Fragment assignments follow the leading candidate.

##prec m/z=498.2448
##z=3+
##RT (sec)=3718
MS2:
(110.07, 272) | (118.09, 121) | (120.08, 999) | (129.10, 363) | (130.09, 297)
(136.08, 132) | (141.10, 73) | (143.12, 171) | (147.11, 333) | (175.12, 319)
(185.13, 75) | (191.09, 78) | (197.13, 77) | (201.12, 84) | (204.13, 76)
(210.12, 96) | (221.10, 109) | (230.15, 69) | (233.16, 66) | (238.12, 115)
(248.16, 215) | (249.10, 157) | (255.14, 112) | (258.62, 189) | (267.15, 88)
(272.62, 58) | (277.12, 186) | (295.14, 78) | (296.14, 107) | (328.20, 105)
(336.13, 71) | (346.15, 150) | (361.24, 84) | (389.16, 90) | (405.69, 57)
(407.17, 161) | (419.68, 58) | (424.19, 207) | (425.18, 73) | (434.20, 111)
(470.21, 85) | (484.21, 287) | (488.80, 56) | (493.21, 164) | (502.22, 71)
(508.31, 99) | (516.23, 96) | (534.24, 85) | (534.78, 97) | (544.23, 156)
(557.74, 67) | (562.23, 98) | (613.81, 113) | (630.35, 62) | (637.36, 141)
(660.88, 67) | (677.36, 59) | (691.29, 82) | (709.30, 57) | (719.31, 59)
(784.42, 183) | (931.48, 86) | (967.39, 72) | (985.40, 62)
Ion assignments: 147.11 (y1), 248.16 (y2), 361.24 (y3), 508.31 (y4), 637.36 (y5), 784.42 (y6), 931.48 (y7), 534.78 (y8++), 613.81 (y10++), 425.18 (b4), 562.23 (b5), 709.30 (b6), 985.40 (b8), 493.21 (b8++), 129.10 (y1-H2O), 130.09 (y1-NH3), 230.15 (y2-H2O), 249.10 (b2-H2O), 336.13 (b3-H2O), 407.17 (b4-H2O), 544.23 (b5-H2O), 272.62 (b5-H2O++), 691.29 (b6-H2O), 346.15 (b6-H2O++), 419.68 (b7-H2O++), 967.39 (b8-H2O), 484.21 (b8-H2O++), 557.74 (b9-H2O++), 534.24 (a5), 267.15 (internal-FF-CO), 277.12 (internal-FE), 295.14 (internal-FF), 296.14 (internal-HSA), 424.19 (internal-FFE), 110.07 (immonium H), 120.08 (immonium F)
Rank 1: [+42.0106]-SHSAHFFEFLTK (confident, 99%)
Error: -1.4 ppm
Backbone bonds with an ion: 9 of 11
Order not fixed by the main ion series: S1-H2, S3-A4

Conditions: Sample: Homo sapiens. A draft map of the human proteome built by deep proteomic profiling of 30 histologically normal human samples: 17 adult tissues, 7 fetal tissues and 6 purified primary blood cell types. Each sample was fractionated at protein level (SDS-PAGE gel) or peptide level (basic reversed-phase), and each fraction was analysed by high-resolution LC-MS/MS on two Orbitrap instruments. Recorded for this sample: clinical group: histologically normal; time: adult; material: B cells; extract: SDS-PAGE gel protein fractionation; method: gel fractionation, LTQ Orbitrap Elite; fraction: 23. enzyme=trypsin. Fragmentation was done with HCD.